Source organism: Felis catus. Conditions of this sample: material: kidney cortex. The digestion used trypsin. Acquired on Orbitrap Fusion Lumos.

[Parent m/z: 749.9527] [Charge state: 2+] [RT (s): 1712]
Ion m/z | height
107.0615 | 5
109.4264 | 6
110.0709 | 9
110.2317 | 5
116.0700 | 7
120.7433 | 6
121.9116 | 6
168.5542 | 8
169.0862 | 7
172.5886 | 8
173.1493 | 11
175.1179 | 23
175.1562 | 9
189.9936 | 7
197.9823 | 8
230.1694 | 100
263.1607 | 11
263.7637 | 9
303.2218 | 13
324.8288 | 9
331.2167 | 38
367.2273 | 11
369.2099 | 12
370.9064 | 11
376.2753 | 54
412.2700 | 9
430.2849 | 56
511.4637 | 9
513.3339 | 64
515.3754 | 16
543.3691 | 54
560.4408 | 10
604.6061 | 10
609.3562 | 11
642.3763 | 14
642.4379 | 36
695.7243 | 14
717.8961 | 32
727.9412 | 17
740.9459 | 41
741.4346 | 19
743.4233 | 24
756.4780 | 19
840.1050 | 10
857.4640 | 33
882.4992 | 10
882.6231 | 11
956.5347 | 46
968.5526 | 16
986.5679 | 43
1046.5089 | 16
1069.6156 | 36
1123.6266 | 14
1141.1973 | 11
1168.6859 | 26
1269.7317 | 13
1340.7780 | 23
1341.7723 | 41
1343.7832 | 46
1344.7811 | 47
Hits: {"(tmt)-TVIVNTEHK(tmt)": 0.99}
Modified residues: a TMT 6/10/11-plex tag on the N-terminus and a TMT 6/10/11-plex tag on K9
Chemical formula: C61[13C]8H117N15[15N]2O19
Precursor mass error: -0.8 ppm
Explained intensity: 60%
Backbone bonds with an ion: 8 of 8
Order taken from the database: none
Fragment annotation: {"y1+": 376.2753, "y2+": 513.3339, "y3+": 642.3763, "y4+": 743.4233, "y5+": 857.4640, "y6+": 956.5347, "y7+": 1069.6156, "y8+": 1168.6859, "b1+": 331.2167, "b2+": 430.2849, "b3+": 543.3691, "b4+": 642.4379, "b5+": 756.4780, "b7+": 986.5679, "b8+": 1123.6266, "b2-H2O+": 412.2700, "b7-H2O+": 968.5526, "a1+": 303.2218, "a3+": 515.3754, "precursor-H2O++": 740.9459, "precursor-NH3++": 741.4346, "imm(H)": 110.0709, "intact tag": 230.1694}